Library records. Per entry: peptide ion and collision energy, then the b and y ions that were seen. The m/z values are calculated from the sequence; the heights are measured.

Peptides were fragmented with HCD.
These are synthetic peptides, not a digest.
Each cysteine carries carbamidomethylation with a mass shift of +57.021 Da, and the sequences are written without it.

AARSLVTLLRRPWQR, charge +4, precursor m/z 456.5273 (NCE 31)
143.081,111 b2+
175.119,444 y1+
293.658,111 y4++
409.247,111 y9+++
413.267,444 b11+++
442.270,222 y10+++
499.299,999 b5+
508.976,555 y12+++
550.330,222 b14+++
586.310,222 y4+
598.367,333 b6+
613.367,111 y9++

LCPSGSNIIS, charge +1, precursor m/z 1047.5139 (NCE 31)
274.122,400 b2+
458.207,50 b4+
515.228,80 b5+
602.260,90 b6+
716.303,370 b7+
774.399,999 y8+
829.387,430 b8+
942.471,90 b9+

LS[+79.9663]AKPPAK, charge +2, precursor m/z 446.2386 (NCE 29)
147.113,110 y1+
218.150,20 y2+
270.679,20 y5++
281.090,20 b2+
306.197,10 y6++
315.203,40 y3+
389.697,30 y7++
412.255,999 y4+
540.350,60 y5+
611.388,60 y6+
778.386,10 y7+

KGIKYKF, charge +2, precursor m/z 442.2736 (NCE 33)
166.086,999 y1+
294.181,392 y2+
299.208,500 b3+
359.734,178 b6++
378.226,71 y6++
427.303,250 b4+
457.245,321 y3+
585.340,250 y4+
590.366,392 b5+
718.461,107 b6+
755.445,642 y6+

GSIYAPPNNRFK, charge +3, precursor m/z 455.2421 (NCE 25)
145.061,20 b2+
258.145,30 b3+
388.214,40 y6++
436.741,999 y7++
472.259,310 y8++
553.791,360 y9++
610.333,70 y10++
775.421,90 y6+
872.474,70 y7+

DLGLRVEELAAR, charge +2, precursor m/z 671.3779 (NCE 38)
175.119,340 y1+
229.118,80 b2+
246.156,30 y2+
286.140,160 b3+
317.193,40 y3+
399.224,20 b4+
430.277,160 y4+
456.743,20 b8++
472.270,30 y8++
528.812,20 y9++
548.803,10 b10++
555.325,50 b5+
557.322,50 y10++
559.320,110 y5+
613.864,999 y11++
688.362,150 y6+
783.436,60 b7+
787.431,230 y7+
912.479,220 b8+
1025.563,90 b9+
1096.600,220 b10+
1167.637,60 b11+

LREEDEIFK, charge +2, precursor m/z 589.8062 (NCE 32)
147.113,609 y1+
270.192,40 b2+
294.181,799 y2+
322.156,10 b5++
386.677,70 b6++
399.235,20 b3+
407.265,90 y3+
443.219,10 b7++
528.278,60 b4+
533.264,10 y8++
536.308,140 y4+
643.305,440 b5+
651.335,20 y5+
772.347,999 b6+
885.431,679 b7+
909.420,40 y7+
1032.500,290 b8+

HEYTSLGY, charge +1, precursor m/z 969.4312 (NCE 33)
182.081,20 y1+
267.109,999 b2+
352.187,30 y3+
430.172,390 b3+
439.219,20 y4+
531.220,140 b4+
540.266,30 y5+
618.252,180 b5+
703.330,170 y6+
731.336,140 b6+
788.357,90 b7+

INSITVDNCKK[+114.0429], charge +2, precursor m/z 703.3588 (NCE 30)
228.134,340 b2+
261.156,90 y1+
315.166,460 b3+
389.251,120 y2+
428.250,20 b4+
489.737,30 y7++
529.298,10 b5+
546.279,20 y8++
549.281,120 y3+
589.795,60 y9++
646.817,60 y10++
663.324,190 y4+
778.351,500 y5+
877.420,410 y6+
978.467,999 y7+
1091.551,170 y8+
1178.583,290 y9+
1292.626,60 y10+

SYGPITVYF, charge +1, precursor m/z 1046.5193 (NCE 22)
329.150,101 y2+
405.177,13 b4+
518.261,266 b5+
529.266,89 y4+
619.309,303 b6+
718.377,999 b7+
739.403,190 y6+
796.424,354 y7+
881.440,519 b8+
959.487,13 y8+

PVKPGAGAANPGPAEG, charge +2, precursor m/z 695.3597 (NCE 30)
197.128,120 b2+
205.082,40 y2+
276.119,20 y3+
325.223,130 b3+
373.172,450 y4+
430.193,80 y5+
432.240,50 b10++
479.298,40 b5+
480.767,20 b11++
527.246,999 y6+
550.335,50 b6+
557.804,50 b13++
593.322,130 b14++
641.289,60 y7+
657.844,110 b15++
678.393,40 b8+
749.430,100 b9+
863.473,699 b10+
960.526,20 b11+
1017.548,310 b12+
1065.496,160 y13+
1185.637,50 b14+
1193.591,50 y14+

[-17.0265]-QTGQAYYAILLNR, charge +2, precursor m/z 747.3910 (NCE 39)
175.119,559 y1+
213.087,80 b2+
270.108,30 b3+
289.162,170 y2+
398.167,999 b4+
402.246,220 y3+
469.204,869 b5+
515.330,470 y4+
628.414,240 y5+
632.267,120 b6+
699.451,490 y6+
862.515,579 y7+
1025.578,450 y8+
1096.615,270 y9+

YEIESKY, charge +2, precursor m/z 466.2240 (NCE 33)
182.081,260 y1+
293.113,999 b2+
310.176,450 y2+
320.171,30 y5++
397.208,759 y3+
406.197,40 b3+
526.251,380 y4+
639.335,679 y5+
750.367,160 b6+
768.377,280 y6+

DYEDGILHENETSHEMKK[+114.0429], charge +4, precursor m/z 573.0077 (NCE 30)
261.156,140 y1+
279.098,320 b2+
389.251,60 y2+
393.700,170 y5++
408.140,40 b3+
437.216,70 y6++
487.740,80 y7++
495.225,170 y11+++
520.291,120 y3+
532.919,200 y12+++
552.261,30 y8++
570.614,110 y13+++
589.621,480 y14+++
609.283,230 y9++
627.964,779 y15+++
649.334,160 y4+
670.978,999 y16+++
673.804,300 y10++
725.332,40 y17+++
742.333,629 y11++
786.393,80 y5+
798.875,400 y12++
855.417,20 y13++
873.425,80 y6+
883.928,80 y14++
941.442,50 y15++
974.472,30 y7+
1217.558,20 y9+
1346.600,20 y10+